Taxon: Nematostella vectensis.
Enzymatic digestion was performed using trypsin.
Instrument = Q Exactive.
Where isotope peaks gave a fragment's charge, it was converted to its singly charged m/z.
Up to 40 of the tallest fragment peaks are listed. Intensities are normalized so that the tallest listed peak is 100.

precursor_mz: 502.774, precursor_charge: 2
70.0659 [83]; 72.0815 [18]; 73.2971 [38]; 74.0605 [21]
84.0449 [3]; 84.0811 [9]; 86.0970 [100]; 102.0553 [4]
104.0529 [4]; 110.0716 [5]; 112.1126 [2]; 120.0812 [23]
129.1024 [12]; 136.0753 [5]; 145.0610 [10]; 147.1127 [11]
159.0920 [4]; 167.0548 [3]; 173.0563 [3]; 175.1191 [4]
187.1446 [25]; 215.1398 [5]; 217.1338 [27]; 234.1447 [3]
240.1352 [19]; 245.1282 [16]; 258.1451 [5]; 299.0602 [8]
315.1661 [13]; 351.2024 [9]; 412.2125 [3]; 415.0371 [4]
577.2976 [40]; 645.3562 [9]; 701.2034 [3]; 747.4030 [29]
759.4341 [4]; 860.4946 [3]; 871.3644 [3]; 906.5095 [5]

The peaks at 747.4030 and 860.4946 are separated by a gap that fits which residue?
The observed gap, 113.0916, agrees with the residue mass of leucine or isoleucine (L/I), 113.0841.

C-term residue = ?
K, that is, lysine.

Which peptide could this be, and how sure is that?
(carb)-TLGLPEGFK
Probability correct: 0.90

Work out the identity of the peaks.
- Imm-L/I, 86.0970
- Imm-P, 70.0659
- y5, 577.2976
- y7, 747.4030
- Imm-F, 120.0812
- Imm-T, 74.0605
- b2-H2O, 240.1352
- b3, 315.1661
- y1-H2O, 129.1024
- y1, 147.1127
- b1, 145.0610
- Imm-K-NH3, 84.0811
- y3, 351.2024
- b2, 258.1451
- Imm-E, 102.0553
- y8, 860.4946
- Imm-E-H2O, 84.0449

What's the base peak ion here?
The peak at m/z 86.0970 is the ion Imm-L/I, which here means the immonium ion of leucine or isoleucine.

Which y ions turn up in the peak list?
y1, y3, y5, y7 and y8.